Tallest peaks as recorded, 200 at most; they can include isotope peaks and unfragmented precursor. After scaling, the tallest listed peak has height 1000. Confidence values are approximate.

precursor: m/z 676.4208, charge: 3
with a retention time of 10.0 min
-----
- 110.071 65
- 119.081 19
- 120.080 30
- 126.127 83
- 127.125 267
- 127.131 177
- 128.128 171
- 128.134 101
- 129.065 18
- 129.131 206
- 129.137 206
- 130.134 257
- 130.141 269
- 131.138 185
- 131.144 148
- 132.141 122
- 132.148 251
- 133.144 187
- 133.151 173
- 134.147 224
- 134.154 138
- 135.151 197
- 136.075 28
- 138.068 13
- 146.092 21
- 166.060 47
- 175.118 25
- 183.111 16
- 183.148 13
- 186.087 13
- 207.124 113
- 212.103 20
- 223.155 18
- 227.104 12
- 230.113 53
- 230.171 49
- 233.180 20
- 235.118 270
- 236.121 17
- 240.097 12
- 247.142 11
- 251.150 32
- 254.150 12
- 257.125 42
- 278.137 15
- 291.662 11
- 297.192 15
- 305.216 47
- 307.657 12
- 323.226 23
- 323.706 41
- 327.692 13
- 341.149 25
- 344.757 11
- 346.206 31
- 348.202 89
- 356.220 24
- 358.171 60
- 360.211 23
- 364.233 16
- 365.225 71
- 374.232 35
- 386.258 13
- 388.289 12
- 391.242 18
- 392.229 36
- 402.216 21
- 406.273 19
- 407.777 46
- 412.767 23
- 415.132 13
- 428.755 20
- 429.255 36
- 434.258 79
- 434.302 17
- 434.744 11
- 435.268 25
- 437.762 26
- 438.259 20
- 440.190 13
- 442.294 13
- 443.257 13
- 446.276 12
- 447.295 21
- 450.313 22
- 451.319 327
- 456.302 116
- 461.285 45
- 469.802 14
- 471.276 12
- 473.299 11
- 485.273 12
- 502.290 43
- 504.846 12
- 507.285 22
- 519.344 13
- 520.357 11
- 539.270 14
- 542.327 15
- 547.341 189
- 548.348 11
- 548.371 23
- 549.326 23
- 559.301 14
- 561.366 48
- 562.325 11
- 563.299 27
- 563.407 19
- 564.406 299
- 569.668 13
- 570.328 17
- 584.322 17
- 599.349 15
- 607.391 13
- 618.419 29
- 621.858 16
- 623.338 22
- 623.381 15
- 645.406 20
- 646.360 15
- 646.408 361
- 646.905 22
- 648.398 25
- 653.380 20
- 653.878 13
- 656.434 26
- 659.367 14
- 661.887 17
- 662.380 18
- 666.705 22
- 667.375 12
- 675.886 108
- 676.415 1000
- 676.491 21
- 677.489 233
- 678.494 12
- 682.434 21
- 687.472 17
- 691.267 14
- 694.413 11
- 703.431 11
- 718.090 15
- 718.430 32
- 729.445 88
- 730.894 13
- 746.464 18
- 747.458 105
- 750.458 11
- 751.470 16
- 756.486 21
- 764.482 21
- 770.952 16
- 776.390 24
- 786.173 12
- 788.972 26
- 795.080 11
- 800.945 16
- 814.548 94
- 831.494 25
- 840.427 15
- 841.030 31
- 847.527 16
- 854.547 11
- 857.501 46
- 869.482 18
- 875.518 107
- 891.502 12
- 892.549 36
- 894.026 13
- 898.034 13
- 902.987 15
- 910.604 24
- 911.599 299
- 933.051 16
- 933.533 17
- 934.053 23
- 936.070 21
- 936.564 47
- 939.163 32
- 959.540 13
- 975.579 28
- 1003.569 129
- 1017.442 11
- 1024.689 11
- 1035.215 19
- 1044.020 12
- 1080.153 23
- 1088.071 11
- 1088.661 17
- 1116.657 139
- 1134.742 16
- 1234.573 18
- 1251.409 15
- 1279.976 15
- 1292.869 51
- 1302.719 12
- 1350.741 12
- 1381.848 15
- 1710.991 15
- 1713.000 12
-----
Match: [TMTpro]-ELVTQQLPHLLK[TMTpro]
Posterior probability: 0.99
Mods: a TMTpro tag on the N-terminus and a TMTpro tag on K12; Formula: C81[13C]14H161N19[15N]4O24; Error: -1.5 ppm; Explained intensity: 63%; Bond coverage: 10 of 11; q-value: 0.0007; From protein: Protein S100-A13 (S100A13, Q99584); Protein's organism: Homo sapiens; Precursor neutral mass: 2026.241 Da
Ion assignments:
ion	m/z
immonium H	110.07
tag reporter	126.13
tag reporter	127.13
tag reporter	127.13
tag reporter	128.13
tag reporter	128.13
tag reporter	129.13
tag reporter	129.14
tag reporter	130.13
tag reporter	130.14
tag reporter	131.14
tag reporter	131.14
tag reporter	132.14
tag reporter	132.15
tag reporter	133.14
tag reporter	133.15
tag reporter	134.15
tag reporter	134.15
tag reporter	135.15
PH-CO internal	207.12
TQ-H2O internal	212.10
HL-CO internal	223.16
TQ internal	230.11
PH internal	235.12
PH internal isotope	236.12
HL internal	251.15
QQ internal	257.13
whole tag	305.22
LPH internal	348.20
TQQ internal	358.17
HLL internal	364.23
y4 2+	407.78
b1	434.26
y1	451.32
y5 2+	456.30
y9 3+	461.29
a2	519.34
b2	547.34
b2 isotope	548.35
y2	564.41
a3	618.42
b3	646.41
b9-NH3 2+	667.38
b4-H2O	729.45
b4	747.46
b11 2+	788.97
y4	814.55
b5-H2O	857.50
b5	875.52
y5	911.60
a6	975.58
b6	1003.57
y6	1024.69
a7	1088.66
b7	1116.66
y9	1381.85

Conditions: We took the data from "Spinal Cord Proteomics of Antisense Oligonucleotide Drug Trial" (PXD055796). Organism of origin: Homo sapiens. The sample was digested using trypsin. Instrument: Orbitrap Astral, HCD.